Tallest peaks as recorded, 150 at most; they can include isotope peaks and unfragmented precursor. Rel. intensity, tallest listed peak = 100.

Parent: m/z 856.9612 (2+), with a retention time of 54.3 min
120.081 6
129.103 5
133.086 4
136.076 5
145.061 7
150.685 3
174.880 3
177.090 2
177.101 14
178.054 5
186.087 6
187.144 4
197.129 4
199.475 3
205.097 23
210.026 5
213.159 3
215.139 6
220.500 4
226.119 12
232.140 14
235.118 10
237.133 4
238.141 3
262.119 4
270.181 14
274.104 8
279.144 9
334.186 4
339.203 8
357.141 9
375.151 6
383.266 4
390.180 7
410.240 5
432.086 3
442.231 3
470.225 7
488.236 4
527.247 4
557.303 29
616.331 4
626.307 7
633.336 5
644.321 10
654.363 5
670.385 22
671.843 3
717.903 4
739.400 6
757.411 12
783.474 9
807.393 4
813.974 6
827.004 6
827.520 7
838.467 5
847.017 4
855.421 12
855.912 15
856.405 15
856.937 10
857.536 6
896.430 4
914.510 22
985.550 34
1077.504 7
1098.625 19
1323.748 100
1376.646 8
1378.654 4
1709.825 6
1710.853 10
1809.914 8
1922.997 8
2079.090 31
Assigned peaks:
232.140 y(2)+ +GR
557.303 y(5)+ +PLD
670.385 y(6)+ +L
783.474 y(7)+ +I
914.510 y(8)+ +M
985.550 y(9)+ +A
1098.625 y(10)+ +L
1323.748 y(12)+ +PQ
205.097 b(2)+ +GF
262.119 b(3)+ +G
390.180 b(4)+ +Q
717.903 y(13)-NH3++
177.101 a(2)+
186.087 internal GQ
226.119 internal QP
339.203 internal PQL
410.240 internal PQLA
654.363 internal PQLAMI
120.081 imm(F)
ID: GFGQPQLAMILPLDGR
Estimated confidence: 0.99
PTMs: none; Precursor error: -0.1 ppm; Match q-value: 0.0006; Precursor neutral mass: 1711.908 Da

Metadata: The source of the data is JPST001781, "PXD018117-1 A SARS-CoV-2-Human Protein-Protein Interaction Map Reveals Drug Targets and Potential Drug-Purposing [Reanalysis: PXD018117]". Affinity-purification mass spectrometry was used to map physical interactions between 26 SARS-CoV-2 proteins, used as baits, and human host proteins in cultured human cells, to find druggable host factors. Proteins were digested with trypsin. The mass spectrometer used for acquisition was Q Exactive Plus.